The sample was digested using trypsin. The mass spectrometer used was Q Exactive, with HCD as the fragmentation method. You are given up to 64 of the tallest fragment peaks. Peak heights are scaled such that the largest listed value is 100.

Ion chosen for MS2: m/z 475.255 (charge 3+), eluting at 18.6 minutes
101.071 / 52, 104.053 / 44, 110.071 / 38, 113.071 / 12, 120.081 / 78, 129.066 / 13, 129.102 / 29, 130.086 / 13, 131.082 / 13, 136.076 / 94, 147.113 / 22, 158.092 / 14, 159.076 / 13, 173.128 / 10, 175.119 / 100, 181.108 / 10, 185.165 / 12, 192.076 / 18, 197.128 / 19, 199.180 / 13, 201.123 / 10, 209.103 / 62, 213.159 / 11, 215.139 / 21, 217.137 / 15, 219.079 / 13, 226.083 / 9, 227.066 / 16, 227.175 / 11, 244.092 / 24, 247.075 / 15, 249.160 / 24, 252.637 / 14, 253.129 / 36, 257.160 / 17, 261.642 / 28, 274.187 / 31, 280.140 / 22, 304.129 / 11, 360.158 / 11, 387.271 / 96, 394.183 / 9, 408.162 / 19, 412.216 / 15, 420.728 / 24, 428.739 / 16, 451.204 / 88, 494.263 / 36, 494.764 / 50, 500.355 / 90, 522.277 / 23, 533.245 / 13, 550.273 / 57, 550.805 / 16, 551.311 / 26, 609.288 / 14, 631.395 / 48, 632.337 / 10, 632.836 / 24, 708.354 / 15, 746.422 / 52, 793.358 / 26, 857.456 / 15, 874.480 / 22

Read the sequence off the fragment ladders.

Neutral mass 1422.743 Da (precursor m/z 475.255, 3+).

y-ion series, C-terminus onward, starting at 19.018 (water plus a proton):
y1 175.119: +156.101 = R
y2 274.187: +99.068 = V
y3 387.271: +113.084 = L/I
y4 500.355: +113.084 = L/I
y5 631.395: +131.040 = M
y6 746.422: +115.027 = D
y7 874.480: +128.058 = Q
Subtract the last y ion from the whole peptide (MH+): 549.27 = an open gap

Series: b; read from: N-terminus; start: a proton (1.007):
b2 209.103: +208.096 = a gap (could be A + H, in either order)
b3 280.140: +71.037 = A
b4 394.183: +114.043 = N
b5 451.204: +57.021 = G
b6 550.273: +99.069 = V
b8 793.358: +243.085 = a gap (could be D + Q, or E + N, or G + W, in either order)

The steps fix <gap 208.096>ANGVQDMLLVR, where a mass stands for residues that they leave open. Read L as L or I.

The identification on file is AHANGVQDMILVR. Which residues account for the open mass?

Gap 208.096 -> AH (208.096)
Total: 1422.740 Da calculated, 1422.743 Da from the precursor.

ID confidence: almost certain
Assignments: 101.071 [Q immonium], 104.053 [M immonium], 110.071 [H immonium], 158.092 [y1-NH3], 175.119 [y1], 181.108 [a2], 185.165 [internal LV-CO], 199.180 [internal IL-CO], 209.103 [b2], 213.159 [internal LV], 219.079 [internal DM-CO], 227.175 [internal IL], 244.092 [internal QD], 247.075 [internal DM], 257.160 [y2-NH3], 274.187 [y2], 280.140 [b3], 360.158 [internal DMI], 387.271 [y3], 394.183 [b4], 428.739 [y7-H2O++], 451.204 [b5], 500.355 [y4], 522.277 [a6], 533.245 [b6-NH3], 550.273 [b6], 631.395 [y5], 746.422 [y6], 793.358 [b8], 857.456 [y7-NH3], 874.480 [y7]